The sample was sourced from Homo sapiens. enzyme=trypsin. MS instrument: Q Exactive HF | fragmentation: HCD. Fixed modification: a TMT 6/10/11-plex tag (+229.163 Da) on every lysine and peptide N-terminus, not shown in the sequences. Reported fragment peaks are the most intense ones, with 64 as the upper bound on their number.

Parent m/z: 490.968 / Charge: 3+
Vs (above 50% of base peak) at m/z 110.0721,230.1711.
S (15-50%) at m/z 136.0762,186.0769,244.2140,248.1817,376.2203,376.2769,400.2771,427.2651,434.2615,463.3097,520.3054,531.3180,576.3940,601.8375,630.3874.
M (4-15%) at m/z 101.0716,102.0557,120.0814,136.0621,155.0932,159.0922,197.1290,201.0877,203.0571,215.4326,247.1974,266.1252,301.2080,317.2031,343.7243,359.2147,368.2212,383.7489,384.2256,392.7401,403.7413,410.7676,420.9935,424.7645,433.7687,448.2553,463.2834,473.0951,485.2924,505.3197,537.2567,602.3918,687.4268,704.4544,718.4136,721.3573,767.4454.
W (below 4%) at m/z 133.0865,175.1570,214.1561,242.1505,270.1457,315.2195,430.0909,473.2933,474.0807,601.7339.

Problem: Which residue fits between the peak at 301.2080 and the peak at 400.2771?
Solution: The distance between the peaks is 99.0691, which fits the residue mass of valine (V), 99.0684.

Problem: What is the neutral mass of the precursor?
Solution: It is 1469.882 Da, since (m/z − 1.00728) × 3 gives that value.

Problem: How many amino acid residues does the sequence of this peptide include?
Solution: Length: 9 residues.

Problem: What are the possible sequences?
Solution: AVMVHQLSK, 99%

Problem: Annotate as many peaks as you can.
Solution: 101.0716 imm. Q, 110.0721 imm. H, 214.1561 int QL-CO, 230.1711 intact tag, 242.1505 int QL, 266.1252 int HQ, 301.2080 b_1, 343.7243 y_4-H2O^2, 376.2769 y_1, 384.2256 b_5^2, 400.2771 b_2, 448.2553 b_6^2, 463.3097 y_2, 485.2924 parent-NH3^3, 531.3180 b_3, 576.3940 y_3, 602.3918 a_4, 630.3874 b_4, 687.4268 y_4-NH3, 704.4544 y_4, 767.4454 b_5

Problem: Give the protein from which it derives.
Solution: Catenin beta-1 (CTNNB1, P35222), residues 172 to 180.

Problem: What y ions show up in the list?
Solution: y1, y2, y3 and y4.

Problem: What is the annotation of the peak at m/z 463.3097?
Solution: m/z 463.3097: y_2, the last 2 residues (SK), charge 1+.

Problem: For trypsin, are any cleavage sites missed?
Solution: The peptide contains none.